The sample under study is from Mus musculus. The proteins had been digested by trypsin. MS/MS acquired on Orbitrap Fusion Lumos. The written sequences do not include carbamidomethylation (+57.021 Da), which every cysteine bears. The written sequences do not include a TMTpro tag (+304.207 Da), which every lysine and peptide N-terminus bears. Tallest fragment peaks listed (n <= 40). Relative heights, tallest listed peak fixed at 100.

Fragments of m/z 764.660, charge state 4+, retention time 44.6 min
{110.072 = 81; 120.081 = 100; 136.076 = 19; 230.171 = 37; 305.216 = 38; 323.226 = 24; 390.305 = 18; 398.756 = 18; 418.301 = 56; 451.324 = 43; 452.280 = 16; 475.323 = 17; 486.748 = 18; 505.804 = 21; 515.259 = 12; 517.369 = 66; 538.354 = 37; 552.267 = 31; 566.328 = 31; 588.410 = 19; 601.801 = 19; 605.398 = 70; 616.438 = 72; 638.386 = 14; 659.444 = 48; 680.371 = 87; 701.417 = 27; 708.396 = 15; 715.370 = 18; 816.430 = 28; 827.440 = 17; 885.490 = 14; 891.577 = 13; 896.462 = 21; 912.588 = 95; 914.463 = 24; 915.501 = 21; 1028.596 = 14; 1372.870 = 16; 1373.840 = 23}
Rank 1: FNNFSLNLNTNHGHILVDYSK, probability 90%
Modifications: only the fixed ones; Formula: C126[13C]14H213N33[15N]4O39; Monoisotopic mass: 3054.6172 Da; Share of listed intensity explained: 44%; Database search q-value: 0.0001; Neutral mass: 3054.611 Da
Peak identities:
{110.072 = 81 immonium H; 120.081 = 100 immonium F; 136.076 = 19 immonium Y; 230.171 = 37 ?; 305.216 = 38 intact tag; 323.226 = 24 ?; 390.305 = 18 ?; 398.756 = 18 ?; 418.301 = 56 ?; 451.324 = 43 y1; 452.280 = 16 b1; 475.323 = 17 ?; 486.748 = 18 ?; 505.804 = 21 y6-H2O++; 515.259 = 12 ?; 517.369 = 66 ?; 538.354 = 37 y2; 552.267 = 31 ?; 566.328 = 31 b2; 588.410 = 19 ?; 601.801 = 19 ?; 605.398 = 70 ?; 616.438 = 72 ?; 638.386 = 14 ?; 659.444 = 48 ?; 680.371 = 87 b3; 701.417 = 27 y3; 708.396 = 15 ?; 715.370 = 18 ?; 816.430 = 28 ?; 827.440 = 17 b4; 885.490 = 14 ?; 891.577 = 13 ?; 896.462 = 21 b5-H2O; 912.588 = 95 ?; 914.463 = 24 b5; 915.501 = 21 y5; 1028.596 = 14 y6; 1372.870 = 16 ?; 1373.840 = 23 ?}